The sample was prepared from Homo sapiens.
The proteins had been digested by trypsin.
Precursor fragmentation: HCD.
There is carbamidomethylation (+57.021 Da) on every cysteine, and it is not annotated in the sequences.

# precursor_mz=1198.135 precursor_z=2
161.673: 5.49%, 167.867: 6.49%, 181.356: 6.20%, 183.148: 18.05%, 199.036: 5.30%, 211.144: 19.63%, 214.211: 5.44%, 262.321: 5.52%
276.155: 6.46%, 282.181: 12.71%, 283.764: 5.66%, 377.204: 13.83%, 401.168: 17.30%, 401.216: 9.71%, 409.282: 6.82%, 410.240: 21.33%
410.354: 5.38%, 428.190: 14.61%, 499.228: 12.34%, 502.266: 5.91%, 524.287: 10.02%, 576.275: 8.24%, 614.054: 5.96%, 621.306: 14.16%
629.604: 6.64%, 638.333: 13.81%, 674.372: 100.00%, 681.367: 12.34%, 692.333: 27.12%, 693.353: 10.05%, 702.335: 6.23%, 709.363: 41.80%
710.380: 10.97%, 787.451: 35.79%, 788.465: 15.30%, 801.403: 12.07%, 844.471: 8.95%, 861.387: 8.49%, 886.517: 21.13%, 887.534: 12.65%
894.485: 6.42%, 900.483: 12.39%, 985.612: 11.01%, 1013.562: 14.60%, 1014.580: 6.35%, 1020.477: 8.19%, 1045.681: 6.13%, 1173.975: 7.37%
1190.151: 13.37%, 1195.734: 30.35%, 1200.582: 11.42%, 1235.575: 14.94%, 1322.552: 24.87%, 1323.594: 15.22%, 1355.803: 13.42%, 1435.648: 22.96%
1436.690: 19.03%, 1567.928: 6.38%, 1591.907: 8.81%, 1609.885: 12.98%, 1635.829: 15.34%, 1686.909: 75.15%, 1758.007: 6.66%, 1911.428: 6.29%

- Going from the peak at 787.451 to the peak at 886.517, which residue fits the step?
  gap=99.066; residue=valine (V); residue mass=99.068

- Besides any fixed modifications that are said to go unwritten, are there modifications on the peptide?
  No, there is none to report.

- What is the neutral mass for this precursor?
  2394.255 Da, found by subtracting 1.00728 from the m/z and multiplying the difference by 2.

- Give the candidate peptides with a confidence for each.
    PIAQNNAPSFCPLVVLPSLTEK [0.99]

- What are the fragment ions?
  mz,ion
183.148,a2
211.144,b2
276.155,y2
282.181,b3
377.204,y3
409.282,internal PLVV
410.240,b4
428.190,internal AQNN
524.287,b5
621.306,b6-NH3
638.333,b6
674.372,y6
681.367,a7
692.333,b7-NH3
709.363,b7
787.451,y7
886.517,y8
1195.734,y11
1686.909,y15

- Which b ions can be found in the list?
  b2, b3, b4, b5, b6 and b7.

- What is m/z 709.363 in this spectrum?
  The signal at m/z 709.363 corresponds to b7, namely the first 7 residues (PIAQNNA), charge 1+.

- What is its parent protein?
  Thyroglobulin (TG, P01266), residues 2066 to 2087.